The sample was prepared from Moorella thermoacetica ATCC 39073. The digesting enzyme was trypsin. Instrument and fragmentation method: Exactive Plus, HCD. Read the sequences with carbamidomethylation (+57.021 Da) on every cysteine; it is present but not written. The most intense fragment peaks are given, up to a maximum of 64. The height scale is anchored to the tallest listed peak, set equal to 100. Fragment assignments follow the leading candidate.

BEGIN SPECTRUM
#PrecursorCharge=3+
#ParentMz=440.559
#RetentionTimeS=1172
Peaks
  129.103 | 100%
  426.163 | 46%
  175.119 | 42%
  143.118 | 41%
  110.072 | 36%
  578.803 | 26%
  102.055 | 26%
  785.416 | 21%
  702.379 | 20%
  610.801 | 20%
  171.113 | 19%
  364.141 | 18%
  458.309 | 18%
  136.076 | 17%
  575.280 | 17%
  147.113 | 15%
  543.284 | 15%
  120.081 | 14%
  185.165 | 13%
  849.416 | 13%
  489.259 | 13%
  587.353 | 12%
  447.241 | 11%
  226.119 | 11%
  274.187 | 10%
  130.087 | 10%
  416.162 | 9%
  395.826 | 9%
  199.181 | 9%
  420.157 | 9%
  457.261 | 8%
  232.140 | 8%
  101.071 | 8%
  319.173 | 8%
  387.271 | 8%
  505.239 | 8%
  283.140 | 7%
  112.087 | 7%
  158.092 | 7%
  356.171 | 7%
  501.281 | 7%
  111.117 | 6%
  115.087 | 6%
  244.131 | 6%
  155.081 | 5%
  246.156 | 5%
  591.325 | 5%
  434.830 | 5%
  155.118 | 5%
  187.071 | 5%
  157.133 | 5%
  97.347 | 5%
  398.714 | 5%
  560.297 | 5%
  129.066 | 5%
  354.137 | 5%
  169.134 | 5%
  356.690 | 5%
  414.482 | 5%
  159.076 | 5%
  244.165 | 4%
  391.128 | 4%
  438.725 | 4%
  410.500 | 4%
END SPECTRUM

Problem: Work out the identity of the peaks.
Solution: y1 +R = 175.119, y2 +V = 274.187, y3 +I = 387.271, y4 +A = 458.309, y5 +E = 587.353, y6 +D = 702.379, y7 +M(ox) = 849.416, y8²⁺ +K = 489.259, y10²⁺ +GD = 575.280, y11²⁺ +A = 610.801, b2 +VA = 171.113, y1-NH3 = 158.092, y7-CH4SO = 785.416, y8-CH4SO²⁺ = 457.261, y10-CH4SO²⁺ = 543.284, y11-CH4SO²⁺ = 578.803, a2 = 143.118, imm. E = 102.055, imm. R-NH3 = 112.087

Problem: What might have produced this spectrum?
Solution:
  VAGDKM(ox)DEAIVR, 99%

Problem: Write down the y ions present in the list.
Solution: y1, y2, y3, y4, y5, y6, y7, y8, y10 and y11.

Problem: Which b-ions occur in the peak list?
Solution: b2.